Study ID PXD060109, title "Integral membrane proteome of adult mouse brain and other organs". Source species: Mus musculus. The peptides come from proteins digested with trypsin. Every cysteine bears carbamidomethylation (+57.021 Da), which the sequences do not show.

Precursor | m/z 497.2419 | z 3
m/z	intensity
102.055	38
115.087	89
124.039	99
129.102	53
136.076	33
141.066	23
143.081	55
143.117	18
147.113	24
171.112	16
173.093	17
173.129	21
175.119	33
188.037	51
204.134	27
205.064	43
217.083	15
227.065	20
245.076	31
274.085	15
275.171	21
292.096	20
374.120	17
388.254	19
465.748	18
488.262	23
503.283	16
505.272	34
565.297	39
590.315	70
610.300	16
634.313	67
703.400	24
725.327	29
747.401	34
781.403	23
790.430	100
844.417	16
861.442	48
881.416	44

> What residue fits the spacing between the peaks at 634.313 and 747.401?
The match is leucine or isoleucine (L/I): gap 113.088, residue mass 113.084.

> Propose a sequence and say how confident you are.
{"AAEDELNIESKDR": "99%"}

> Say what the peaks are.
* 102.055 = imm. E
* 115.087 = a_2
* 143.081 = b_2
* 175.119 = y_1
* 374.120 = int(EDE)
* 505.272 = y_4
* 634.313 = y_5
* 747.401 = y_6
* 844.417 = y_7-17
* 861.442 = y_7
Likely interfering peptide: GM[+15.9949]SISDLAGK (2+), giving y_1 147.113, y_2 204.134, b_2 205.064, y_3 275.171, b_3 292.096, y_4 388.254, y_5 503.283, y_6 590.315, y_7 703.400, y_8 790.430